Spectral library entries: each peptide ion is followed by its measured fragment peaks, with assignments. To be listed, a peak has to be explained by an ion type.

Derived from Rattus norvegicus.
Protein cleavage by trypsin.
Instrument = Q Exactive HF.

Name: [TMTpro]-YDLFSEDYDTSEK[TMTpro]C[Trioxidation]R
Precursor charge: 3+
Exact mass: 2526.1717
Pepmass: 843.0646
mass/charge,I,label
120.0808,42,imm. F
136.0757,16,imm. Y
175.1190,100,y1
305.2147,21,intact tag
326.1129,31,y2
468.2778,9,b1
583.3044,40,b2
696.3895,35,b3
758.4152,29,y3
869.4473,27,y4-H2O
887.4576,8,y4
912.4771,7,b5-H2O
930.4900,11,b5
974.4906,25,y5
1059.5328,12,b6
1075.5381,18,y6
1174.5596,32,b7
1190.5649,8,y7
1452.6509,14,b9
Confidence: probable

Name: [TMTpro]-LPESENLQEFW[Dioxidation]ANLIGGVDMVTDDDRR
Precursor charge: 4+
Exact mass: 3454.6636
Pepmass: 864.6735
mass/charge,I,label
120.0807,33,imm. F
175.1188,42,y1
331.2199,27,y2
418.2982,100,b1
644.3940,52,b3
713.4150,24,b4-H2O
731.4266,29,b4
860.4672,42,b5
974.5118,58,b6
1007.4568,29,y8
1087.5945,44,b7
1335.5957,37,y12
1448.6807,35,y13
1675.8048,39,y15
1746.8412,48,y16
1947.8806,46,y17-NH3
1964.9077,25,y17
2111.9783,93,y18
2223.0066,28,y19-H2O
2241.0227,89,y19
2352.0525,43,y20-NH3
2369.0806,47,y20
Confidence: probable

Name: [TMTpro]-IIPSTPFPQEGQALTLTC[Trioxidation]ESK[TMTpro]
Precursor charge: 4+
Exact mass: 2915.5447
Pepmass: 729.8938
mass/charge,I,label
187.1439,8,internal LT-CO
215.1388,7,internal LT
226.1185,14,internal PQ
305.2143,7,intact tag
355.1613,16,internal PQE
418.2983,34,b1
451.3196,54,y1
531.3823,96,b2
538.3517,100,y2
540.2408,14,internal PQEGQ
611.2781,14,internal PQEGQA
649.3842,12,y3-H2O
667.3945,45,y3
697.4566,16,b4-H2O
715.4672,16,b4
788.5187,6,a5
798.5039,38,b5-H2O
807.3988,15,y12-H2O(2+)
816.5145,51,b5
818.3880,12,y4
919.4353,7,y5
1032.6415,6,a7
1060.6357,31,b7
1670.9055,7,b13
Confidence: probable